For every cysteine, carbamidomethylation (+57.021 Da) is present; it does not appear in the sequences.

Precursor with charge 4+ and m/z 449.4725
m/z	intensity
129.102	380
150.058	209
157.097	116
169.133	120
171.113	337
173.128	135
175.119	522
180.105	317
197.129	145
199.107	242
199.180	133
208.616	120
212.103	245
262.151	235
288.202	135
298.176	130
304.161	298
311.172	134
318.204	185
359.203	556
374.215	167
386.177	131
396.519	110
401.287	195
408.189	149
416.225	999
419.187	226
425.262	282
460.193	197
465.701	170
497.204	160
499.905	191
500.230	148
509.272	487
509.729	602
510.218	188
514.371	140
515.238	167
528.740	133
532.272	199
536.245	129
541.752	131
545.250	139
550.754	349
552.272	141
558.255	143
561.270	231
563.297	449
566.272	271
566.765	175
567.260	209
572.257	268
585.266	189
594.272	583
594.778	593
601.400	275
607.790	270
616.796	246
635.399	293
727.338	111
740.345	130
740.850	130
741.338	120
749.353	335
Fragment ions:
y1 +R: 175.119
y2 +S: 262.151
y3 +P: 359.203
y3++: 180.105
y4 +G: 416.225
y4++: 208.616
y5 +F: 563.297
y8++ +D(+37.95)LT: 465.701
y9++ +V: 515.238
y10++ +A: 550.754
y11++ +S: 594.272
y14++ +PNV: 749.353
b2 +VP: 197.129
b3 +T: 298.176
b5 +PN: 509.272
y10-H2O++: 541.752
y11-H2O++: 585.266
y14-H2O++: 740.345
a2: 169.133
internal AV: 171.113
internal PT: 199.107
internal PN: 212.103
internal PNV: 311.172
y11++ iso1: 594.778
y14-H2O++ iso1: 740.850
Putative peptide: VPTPNVSAVDLTFGPSR plus a calcium ion in place of two protons (+37.947 Da), site not determined, 0.90
Precursor neutral mass: 1793.861 Da

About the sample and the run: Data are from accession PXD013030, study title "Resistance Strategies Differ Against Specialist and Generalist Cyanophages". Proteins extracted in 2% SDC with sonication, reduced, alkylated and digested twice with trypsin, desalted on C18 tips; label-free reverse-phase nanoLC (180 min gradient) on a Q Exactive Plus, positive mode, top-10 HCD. Sample conditions: organism: Synechococcus; treatment: uninfected. Proteolysis was carried out with trypsin. Fragmented by HCD.